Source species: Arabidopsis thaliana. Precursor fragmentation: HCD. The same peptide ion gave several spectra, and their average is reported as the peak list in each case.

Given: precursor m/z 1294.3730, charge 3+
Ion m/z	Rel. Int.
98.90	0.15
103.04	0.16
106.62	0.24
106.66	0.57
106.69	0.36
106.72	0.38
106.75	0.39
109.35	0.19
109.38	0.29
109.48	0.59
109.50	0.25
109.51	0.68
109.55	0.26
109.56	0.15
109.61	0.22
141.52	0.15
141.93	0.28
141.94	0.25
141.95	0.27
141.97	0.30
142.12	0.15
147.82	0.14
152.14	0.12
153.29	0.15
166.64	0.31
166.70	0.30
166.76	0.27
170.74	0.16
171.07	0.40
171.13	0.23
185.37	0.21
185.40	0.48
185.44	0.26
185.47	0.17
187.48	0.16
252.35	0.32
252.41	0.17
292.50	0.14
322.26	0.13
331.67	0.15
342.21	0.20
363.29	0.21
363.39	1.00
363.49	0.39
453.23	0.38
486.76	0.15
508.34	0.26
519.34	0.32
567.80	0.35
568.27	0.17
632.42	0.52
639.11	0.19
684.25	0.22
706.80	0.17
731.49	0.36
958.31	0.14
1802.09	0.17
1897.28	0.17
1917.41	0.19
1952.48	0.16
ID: [+304.2054]-TLLVSAPGLGQYVSGAILFEETLYQSTTEGK[+304.2054] [0.35] / [+304.2054]-TLLVSAPGLGQYISGAILFEETLYQSTTDGK[+304.2054] [0.25]
Fragment ions, taking the likeliest candidate: y2 508.34; b2 519.34; b3 632.42; b4 731.49